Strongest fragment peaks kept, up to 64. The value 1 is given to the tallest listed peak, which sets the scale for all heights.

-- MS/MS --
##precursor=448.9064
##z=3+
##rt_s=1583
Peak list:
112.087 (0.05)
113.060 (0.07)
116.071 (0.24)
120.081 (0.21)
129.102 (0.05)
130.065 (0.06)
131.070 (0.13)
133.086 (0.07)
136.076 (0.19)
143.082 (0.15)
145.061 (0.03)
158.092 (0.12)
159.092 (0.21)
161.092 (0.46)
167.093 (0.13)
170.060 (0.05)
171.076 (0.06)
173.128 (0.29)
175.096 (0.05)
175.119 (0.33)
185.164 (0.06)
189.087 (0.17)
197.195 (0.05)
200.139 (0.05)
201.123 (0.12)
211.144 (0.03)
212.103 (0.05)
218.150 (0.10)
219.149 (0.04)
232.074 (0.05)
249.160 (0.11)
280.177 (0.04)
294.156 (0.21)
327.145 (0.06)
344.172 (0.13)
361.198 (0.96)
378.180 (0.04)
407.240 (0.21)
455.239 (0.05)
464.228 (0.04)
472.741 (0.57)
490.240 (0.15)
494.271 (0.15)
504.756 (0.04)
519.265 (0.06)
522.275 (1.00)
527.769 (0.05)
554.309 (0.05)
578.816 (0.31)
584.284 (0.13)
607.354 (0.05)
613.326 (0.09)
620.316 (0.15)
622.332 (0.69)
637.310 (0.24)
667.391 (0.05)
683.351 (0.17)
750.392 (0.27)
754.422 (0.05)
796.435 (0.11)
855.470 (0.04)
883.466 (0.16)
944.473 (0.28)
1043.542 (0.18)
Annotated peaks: y1 +R 175.119, y2 +W 361.198, y3 +E 490.240, y4 +F 637.310, y5 +L 750.392, y6 +H[Carbamidomethyl] 944.473, y6^2 472.741, y7 +V 1043.542, y7^2 522.275, y8^2 +I 578.816, y9^2 +S 622.332, b2 +TS 189.087, b7 855.470, y1-17 158.092, y2-17 344.172, y6-17^2 464.228, y9-18^2 613.326, b2-18 171.076, a2 161.092, internal SI-28 173.128, internal SI 201.123, internal VH[Carbamidomethyl] 294.156, internal IVH[Carbamidomethyl] 407.240, internal H[Carbamidomethyl]LF 455.239, internal SIVH[Carbamidomethyl] 494.271, internal VH[Carbamidomethyl]LF 554.309, internal H[Carbamidomethyl]LFE 584.284, Imm-R-17 112.087, Imm-F 120.081, Imm-W 159.092
Best match: TSIVH[Carbamidomethyl]LFEWR (0.90)
Elemental formula: C63H93N17O16
Intensity explained: 74%
Cleavages seen: 9 of 9
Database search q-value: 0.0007
Observed mass: 1343.697 Da

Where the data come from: The sample analysed here came from Homo sapiens. Sample conditions: material: sputum. The peptides come from proteins digested with trypsin. For these measurements the instrument was Q Exactive HF.